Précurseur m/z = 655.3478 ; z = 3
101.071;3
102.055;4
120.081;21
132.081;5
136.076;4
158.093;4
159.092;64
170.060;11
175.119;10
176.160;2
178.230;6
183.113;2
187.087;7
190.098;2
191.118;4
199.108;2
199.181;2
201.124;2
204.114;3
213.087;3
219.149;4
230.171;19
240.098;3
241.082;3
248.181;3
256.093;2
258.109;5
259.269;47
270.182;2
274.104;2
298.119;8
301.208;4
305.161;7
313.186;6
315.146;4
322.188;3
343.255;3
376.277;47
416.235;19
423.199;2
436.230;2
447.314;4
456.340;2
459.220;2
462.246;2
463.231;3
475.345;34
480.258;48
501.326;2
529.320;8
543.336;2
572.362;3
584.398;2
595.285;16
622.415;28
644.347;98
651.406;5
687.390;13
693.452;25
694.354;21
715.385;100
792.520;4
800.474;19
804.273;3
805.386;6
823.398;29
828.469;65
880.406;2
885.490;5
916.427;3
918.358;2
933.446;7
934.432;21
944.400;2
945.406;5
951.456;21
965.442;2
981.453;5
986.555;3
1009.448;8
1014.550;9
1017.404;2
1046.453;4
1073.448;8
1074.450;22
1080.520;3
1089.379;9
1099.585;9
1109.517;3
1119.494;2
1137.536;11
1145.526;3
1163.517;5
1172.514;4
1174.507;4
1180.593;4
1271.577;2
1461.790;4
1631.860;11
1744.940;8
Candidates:
#1 [TMT6plex]-ADIDALWQEVNGTFR (strong)
Mods: a TMT 6/10/11-plex tag on the N-terminus
Chemical formula: C85[13C]4H135N22[15N]O27
Calculated mass: 1963.0002 Da
Matched intensity: 52%
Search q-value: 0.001
Protein: Amidohydrolase AmhX (amhX, P54983)
Protein's organism: Bacillus subtilis
Precursor neutral mass: 1963.022 Da
Fragment annotation: 715.39 (b5), 644.35 (b4), 828.47 (b6), 159.09 (imm(W)), 480.26 (y4), 823.40 (y14-H2O^2+), 120.08 (imm(F)), 416.24 (b2), 800.47 (a6), 230.17 (whole tag), 687.39 (a5), 175.12 (y1), 1014.55 (b7), 529.32 (b3), 305.16 (y2-NH3), 933.45 (y8-NH3), 805.39 (y7-NH3), 258.11 (internal QE), 301.21 (b1), 102.06 (imm(E)), 315.15 (internal WQ), 158.09 (y1-NH3), 240.10 (internal QE-H2O), 463.23 (y4-NH3), 986.56 (a7), 322.19 (y2), 101.07 (imm(Q)), 462.25 (y4-H2O), 501.33 (a3)

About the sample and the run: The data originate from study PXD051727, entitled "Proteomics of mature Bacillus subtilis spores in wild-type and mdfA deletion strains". Source species: Bacillus subtilis PY79. Sample details: strain: PY79; material: mature spores; extract: high pH reversed-phase peptide fraction; fraction: 3. Protein digestion was performed with trypsin. These spectra were measured on Orbitrap Fusion.